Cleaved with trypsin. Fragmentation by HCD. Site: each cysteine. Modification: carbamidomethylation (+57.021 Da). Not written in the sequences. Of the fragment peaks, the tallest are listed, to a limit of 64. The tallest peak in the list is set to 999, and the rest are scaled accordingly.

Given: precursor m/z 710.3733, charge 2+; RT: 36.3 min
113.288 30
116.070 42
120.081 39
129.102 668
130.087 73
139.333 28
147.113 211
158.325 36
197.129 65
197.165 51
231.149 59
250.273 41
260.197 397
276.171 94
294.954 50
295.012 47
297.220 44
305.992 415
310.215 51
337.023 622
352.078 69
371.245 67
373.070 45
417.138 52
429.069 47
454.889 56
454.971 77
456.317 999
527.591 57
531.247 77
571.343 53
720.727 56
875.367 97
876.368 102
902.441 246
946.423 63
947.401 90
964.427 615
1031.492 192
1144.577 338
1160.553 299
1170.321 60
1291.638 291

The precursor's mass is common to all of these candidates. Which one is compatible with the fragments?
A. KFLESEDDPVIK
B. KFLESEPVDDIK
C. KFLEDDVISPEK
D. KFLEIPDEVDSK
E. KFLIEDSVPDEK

A, that is, KFLESEDDPVIK. Matched b and y ions stand at 12 for A, 8 for B, 6 for C, 6 for D and 5 for E.

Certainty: 0.99
What each peak is: 456.317: y4, 129.102: y1-H2O, 964.427: b8, 260.197: y2, 1144.577: y10, 1160.553: b10, 1291.638: y11, 902.441: y8, 147.113: y1, 1031.492: y9, 276.171: b2, 947.401: b8-NH3, 531.247: b9^2+, 130.087: y1-NH3, 371.245: b3-H2O, 197.129: internal PV, 946.423: b8-H2O, 571.343: y5, 310.215: internal PVI, 120.081: Imm-F